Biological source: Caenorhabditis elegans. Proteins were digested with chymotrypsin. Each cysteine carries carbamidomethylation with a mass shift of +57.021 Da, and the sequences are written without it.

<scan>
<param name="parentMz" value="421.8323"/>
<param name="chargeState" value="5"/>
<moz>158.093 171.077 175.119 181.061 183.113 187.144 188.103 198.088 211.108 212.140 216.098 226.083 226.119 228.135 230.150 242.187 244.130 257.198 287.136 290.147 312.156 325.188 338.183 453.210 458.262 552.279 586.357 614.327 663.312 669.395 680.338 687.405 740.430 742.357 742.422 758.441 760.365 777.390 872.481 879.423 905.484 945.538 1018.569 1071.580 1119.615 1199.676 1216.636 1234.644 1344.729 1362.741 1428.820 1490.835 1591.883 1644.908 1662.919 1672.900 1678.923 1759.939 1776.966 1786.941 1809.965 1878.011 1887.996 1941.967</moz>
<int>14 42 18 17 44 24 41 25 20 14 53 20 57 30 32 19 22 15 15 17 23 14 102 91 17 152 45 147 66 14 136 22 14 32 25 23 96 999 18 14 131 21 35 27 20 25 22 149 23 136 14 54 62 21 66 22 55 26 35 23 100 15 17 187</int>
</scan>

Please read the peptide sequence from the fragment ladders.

Neutral precursor mass: 2104.125 Da, from m/z 421.8323 at charge 5+.

Starting from water plus a proton (19.018), the y series reads from the C-terminus:
y2 338.183: +319.165 = a gap that could be R + Y
y3 453.210: +115.027 = D
y4 552.279: +99.069 = V
y5 680.338: +128.059 = Q
y6 777.390: +97.052 = P
y7 905.484: +128.094 = K
y8 1018.569: +113.085 = L/I
y9 1119.615: +101.046 = T
y10 1234.644: +115.029 = D
y11 1362.741: +128.097 = K
y12 1490.835: +128.094 = K
y13 1591.883: +101.048 = T
y14 1662.919: +71.036 = A
y15 1776.966: +114.047 = N
y16 1878.011: +101.045 = T
Taking the last y ion from MH+ leaves 227.12 = a gap that could be A + R, or L/I + N, or Q + V

The steps fix {227.12}TNATKKDTLKPQVD{319.165}, where a mass stands for residues that they leave open. I and L are not distinguished.

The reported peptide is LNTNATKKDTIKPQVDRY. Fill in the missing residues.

- LN: calculated 227.127, observed 227.12
- RY: calculated 319.164, observed 319.165
The peptide's calculated mass is 2104.128 Da.

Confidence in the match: near certain, 99%
Peak labels: {"int. NT-CO": 188.103, "int. NT-H2O": 198.088, "b2-NH3": 211.108, "int. TK-H2O": 212.140, "int. NT": 216.098, "int. PQ": 226.119, "b2": 228.135, "int. TK": 230.150, "int. IK": 242.187, "int. KD": 244.130, "int. KK": 257.198, "int. TNA": 287.136, "b3-NH3": 312.156, "int. PQV": 325.188, "y2": 338.183, "y3": 453.210, "int. KDTI": 458.262, "y4": 552.279, "y5-NH3": 663.312, "y5": 680.338, "y6-NH3": 760.365, "y6": 777.390, "y7": 905.484, "y8": 1018.569, "y9": 1119.615, "y10-H2O": 1216.636, "y10": 1234.644, "y11-H2O": 1344.729, "y11": 1362.741, "y12": 1490.835, "y13": 1591.883, "y14-H2O": 1644.908, "y14": 1662.919, "y15-NH3": 1759.939, "y15": 1776.966, "y16": 1878.011}